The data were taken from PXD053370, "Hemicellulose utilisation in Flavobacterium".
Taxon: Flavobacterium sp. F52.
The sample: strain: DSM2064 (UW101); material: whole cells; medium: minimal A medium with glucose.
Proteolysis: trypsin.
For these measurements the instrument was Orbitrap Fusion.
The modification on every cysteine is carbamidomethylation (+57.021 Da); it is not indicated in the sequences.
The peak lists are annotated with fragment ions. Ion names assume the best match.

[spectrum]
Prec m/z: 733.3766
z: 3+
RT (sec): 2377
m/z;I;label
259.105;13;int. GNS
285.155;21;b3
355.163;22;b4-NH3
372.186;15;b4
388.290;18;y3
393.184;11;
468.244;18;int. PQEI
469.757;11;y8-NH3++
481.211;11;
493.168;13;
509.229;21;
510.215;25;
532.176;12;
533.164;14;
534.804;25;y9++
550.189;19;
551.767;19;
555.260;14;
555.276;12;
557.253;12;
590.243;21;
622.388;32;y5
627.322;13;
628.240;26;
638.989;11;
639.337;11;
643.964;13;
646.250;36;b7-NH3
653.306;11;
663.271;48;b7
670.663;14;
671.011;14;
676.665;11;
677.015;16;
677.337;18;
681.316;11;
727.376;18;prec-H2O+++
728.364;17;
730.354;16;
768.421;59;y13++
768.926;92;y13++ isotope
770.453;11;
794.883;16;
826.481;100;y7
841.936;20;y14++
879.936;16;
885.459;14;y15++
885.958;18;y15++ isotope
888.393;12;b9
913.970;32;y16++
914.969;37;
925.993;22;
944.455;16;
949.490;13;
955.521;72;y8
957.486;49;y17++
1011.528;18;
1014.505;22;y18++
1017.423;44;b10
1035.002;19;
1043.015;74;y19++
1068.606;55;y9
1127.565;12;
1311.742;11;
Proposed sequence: IGNSGSM[Oxidation]PQEIIEGFAYLKK (confidence 99%)
Chemical formula: C98H156N24O31S; Theoretical neutral mass: 2197.1089 Da; Mass error: -0.4 ppm; Explained intensity: 61%; Bonds covered: 14 of 19; Precursor neutral mass: 2197.108 Da; Residues the ladder does not order: P8-Q9, G14-F15, A16-Y17, L18-K20